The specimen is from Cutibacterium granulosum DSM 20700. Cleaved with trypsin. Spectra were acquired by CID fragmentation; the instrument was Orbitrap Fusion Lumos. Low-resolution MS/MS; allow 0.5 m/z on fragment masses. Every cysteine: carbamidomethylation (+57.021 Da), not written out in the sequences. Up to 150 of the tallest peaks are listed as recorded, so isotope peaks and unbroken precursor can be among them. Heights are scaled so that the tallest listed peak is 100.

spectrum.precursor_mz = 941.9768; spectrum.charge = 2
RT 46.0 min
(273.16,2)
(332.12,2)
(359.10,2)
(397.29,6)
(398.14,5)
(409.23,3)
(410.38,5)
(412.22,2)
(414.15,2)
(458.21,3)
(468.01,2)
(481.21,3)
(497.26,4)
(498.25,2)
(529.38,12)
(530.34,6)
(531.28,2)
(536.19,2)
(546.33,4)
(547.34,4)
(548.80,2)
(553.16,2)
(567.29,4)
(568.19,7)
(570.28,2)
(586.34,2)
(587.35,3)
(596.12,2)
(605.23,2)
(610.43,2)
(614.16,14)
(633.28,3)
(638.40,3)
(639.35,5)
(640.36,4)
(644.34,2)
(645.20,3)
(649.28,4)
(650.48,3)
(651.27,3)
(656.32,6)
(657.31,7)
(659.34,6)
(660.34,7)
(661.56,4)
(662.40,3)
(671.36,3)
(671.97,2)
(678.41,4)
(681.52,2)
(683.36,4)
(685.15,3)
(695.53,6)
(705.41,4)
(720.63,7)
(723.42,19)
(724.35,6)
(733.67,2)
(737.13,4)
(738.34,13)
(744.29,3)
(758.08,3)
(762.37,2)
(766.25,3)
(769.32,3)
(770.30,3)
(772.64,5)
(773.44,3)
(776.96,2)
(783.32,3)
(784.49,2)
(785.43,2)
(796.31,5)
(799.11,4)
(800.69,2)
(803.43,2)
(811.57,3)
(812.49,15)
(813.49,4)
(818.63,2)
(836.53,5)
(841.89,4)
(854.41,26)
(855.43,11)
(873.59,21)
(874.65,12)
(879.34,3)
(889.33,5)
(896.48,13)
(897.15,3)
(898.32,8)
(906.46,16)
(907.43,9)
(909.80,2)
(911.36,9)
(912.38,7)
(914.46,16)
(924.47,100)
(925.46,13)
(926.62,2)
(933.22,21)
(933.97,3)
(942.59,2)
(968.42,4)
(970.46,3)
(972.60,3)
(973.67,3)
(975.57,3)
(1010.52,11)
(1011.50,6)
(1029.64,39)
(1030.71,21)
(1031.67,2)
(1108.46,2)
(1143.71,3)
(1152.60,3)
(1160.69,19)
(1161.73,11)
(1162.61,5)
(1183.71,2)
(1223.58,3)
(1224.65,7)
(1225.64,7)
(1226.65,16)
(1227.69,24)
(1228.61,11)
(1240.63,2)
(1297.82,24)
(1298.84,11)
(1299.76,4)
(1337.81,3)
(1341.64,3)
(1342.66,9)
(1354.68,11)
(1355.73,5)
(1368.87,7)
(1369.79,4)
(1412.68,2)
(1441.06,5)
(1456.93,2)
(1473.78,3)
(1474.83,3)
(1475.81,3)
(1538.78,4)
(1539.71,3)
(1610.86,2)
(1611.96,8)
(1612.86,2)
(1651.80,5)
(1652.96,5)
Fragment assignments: 529.38: y_5, 644.34: y_6 +D, 772.64: y_7 +Q, 873.59: y_8 +T, 972.60: y_9 +V, 1029.64: y_10 +G, 1160.69: y_11 +M, 1297.82: y_12 +H, 586.34: b_7, 723.42: b_8 +H, 854.41: b_9 +M, 911.36: b_10 +G, 1010.52: b_11 +V, 1354.68: b_14 +TQD, 1538.78: b_16 +AL, 1651.80: b_17 +L, 497.26: b_6-H2O, 705.41: b_8-H2O, 836.53: b_9-H2O, 933.22: precursor-H2O^2+, 530.34: y_5 iso1, 724.35: b_8 iso1, 855.43: b_9 iso1, 874.65: y_8 iso1, 1011.50: b_11 iso1, 1030.71: y_10 iso1, 1161.73: y_11 iso1, 1298.84: y_12 iso1, 1355.73: b_14 iso1, 1539.71: b_16 iso1, 1652.96: b_17 iso1
Peptide call: GSGLEAAHMGVTQDALLGR
Confidence: 0.95
PTMs: none; Chemical formula: C78H131N25O27S; Precursor mass error: +1.2 ppm; Explained intensity: 35%; Cleavages seen: 10 of 18; Observed mass: 1881.939 Da